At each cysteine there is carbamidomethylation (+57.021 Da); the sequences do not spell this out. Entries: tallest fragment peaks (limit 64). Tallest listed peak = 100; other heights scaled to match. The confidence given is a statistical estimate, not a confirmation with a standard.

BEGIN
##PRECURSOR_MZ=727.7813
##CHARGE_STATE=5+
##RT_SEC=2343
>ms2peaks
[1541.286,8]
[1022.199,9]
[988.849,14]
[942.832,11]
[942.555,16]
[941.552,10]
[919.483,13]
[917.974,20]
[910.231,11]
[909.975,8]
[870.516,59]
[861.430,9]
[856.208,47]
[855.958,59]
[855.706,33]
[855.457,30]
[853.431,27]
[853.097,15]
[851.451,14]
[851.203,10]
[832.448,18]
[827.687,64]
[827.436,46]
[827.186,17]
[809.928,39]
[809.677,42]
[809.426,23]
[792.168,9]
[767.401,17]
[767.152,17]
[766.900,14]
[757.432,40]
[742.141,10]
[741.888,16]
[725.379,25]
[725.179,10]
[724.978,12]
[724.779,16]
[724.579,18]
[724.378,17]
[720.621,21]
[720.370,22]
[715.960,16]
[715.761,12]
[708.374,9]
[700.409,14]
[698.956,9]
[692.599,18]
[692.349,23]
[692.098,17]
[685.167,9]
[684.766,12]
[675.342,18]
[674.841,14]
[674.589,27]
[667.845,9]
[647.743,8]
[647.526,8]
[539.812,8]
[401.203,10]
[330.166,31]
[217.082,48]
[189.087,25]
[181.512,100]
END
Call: SELAAVTHAVQQGSRDALHGLSDVNHALGGVQAGLR
Estimated confidence: 90%
Also possible: nothing close
Mods: none
Elemental formula: C153H252N52O51
Calculated mass: 3633.8724 Da
Mass error: -0.6 ppm
Backbone bonds with an ion: 13 of 35
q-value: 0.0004
Species: Chlamydomonas reinhardtii
Neutral mass: 3633.870 Da
Residues the ladder does not order: S1-E2, A5-V6, T7-H8, A9-A17, G20-N25, G30-R36
What each peak is: 189.087 (a2); 217.082 (b2); 330.166 (b3); 401.203 (b4); 539.812 (y11++); 700.409 (y7); 724.378 (precursor-NH3^5); 724.579 (precursor-NH3^5 13C); 724.779 (precursor-NH3^5 13C2); 724.978 (precursor-NH3^5 13C3); 757.432 (y8); 832.448 (y17++); 853.097 (b25+++); 853.431 (b25+++ 13C); 861.430 (b17++); 870.516 (y9); 917.974 (b18++); 941.552 (y10); 942.832 (y28+++); 1022.199 (y30+++)

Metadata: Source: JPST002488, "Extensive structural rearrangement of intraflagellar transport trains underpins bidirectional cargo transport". Sample species: Chlamydomonas reinhardtii. Proteolytic enzyme: trypsin. Mass spectrometer: Orbitrap Eclipse.